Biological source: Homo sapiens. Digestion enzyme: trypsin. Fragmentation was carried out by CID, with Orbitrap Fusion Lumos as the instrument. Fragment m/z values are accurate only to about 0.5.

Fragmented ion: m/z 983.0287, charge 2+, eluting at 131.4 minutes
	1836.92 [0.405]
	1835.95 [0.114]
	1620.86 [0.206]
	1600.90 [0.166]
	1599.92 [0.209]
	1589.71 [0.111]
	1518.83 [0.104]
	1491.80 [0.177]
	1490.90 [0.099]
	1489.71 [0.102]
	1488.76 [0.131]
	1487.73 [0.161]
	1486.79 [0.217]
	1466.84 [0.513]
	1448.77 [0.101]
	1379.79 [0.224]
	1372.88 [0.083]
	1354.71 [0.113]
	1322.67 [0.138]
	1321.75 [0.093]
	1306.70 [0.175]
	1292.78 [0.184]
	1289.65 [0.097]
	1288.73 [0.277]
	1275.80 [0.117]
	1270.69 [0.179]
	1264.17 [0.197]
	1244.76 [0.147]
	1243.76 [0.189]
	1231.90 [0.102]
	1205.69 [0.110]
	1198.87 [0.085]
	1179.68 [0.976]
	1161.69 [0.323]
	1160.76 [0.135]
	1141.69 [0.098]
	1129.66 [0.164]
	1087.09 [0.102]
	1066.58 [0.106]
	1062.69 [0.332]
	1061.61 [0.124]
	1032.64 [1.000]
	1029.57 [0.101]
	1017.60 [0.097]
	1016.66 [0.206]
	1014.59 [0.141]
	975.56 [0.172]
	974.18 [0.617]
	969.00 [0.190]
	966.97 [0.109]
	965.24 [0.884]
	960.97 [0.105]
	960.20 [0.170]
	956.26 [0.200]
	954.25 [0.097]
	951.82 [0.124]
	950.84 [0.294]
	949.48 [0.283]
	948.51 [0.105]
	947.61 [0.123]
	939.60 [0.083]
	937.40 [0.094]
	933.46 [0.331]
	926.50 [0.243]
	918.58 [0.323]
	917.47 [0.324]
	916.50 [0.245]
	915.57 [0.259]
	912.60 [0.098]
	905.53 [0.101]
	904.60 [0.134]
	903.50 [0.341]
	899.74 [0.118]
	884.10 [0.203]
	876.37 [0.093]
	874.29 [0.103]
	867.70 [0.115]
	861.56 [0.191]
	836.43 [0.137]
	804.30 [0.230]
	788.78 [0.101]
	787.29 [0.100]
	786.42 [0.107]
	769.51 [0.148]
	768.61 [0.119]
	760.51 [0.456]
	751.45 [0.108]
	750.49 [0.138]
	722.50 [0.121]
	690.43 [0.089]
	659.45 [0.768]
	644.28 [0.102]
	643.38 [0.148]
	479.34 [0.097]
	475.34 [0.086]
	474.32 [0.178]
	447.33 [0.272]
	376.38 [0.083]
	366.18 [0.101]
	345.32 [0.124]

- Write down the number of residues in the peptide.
  The peptide is 18 residues long.

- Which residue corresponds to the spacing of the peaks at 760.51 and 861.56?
  The observed gap, 101.05, agrees with the residue mass of threonine (T), 101.05.

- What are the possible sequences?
  LGNTISSLFGGGTTPDAK[+229.1629], secure, 99%

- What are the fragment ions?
  - y1, 376.38
- y2, 447.33
- y4, 659.45
- y12^2, 690.43
- y5, 760.51
- b8-NH3, 769.51
- b8, 786.42
- y6, 861.56
- b9-H2O, 915.57
- y7, 918.58
- y17^2, 926.50
- b9, 933.46
- prec-H2O^2, 974.18
- y8, 975.56
- y9-H2O, 1014.59
- b11-H2O, 1029.57
- y9, 1032.64
- y10, 1179.68
- b13, 1205.69
- b14-H2O, 1288.73
- y11, 1292.78
- b14, 1306.70
- y12, 1379.79
- y13-H2O, 1448.77
- y13, 1466.84
- b16, 1518.83

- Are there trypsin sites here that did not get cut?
  Zero.

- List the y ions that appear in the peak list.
  y1, y2, y4, y5, y6, y7, y8, y9, y10, y11, y12, y13 and y17.

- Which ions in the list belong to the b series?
  b8, b9, b13, b14 and b16.

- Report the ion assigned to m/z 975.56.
  m/z 975.56 is identified as y8, representing the last 8 residues (GGTTPDAK), charge 1+.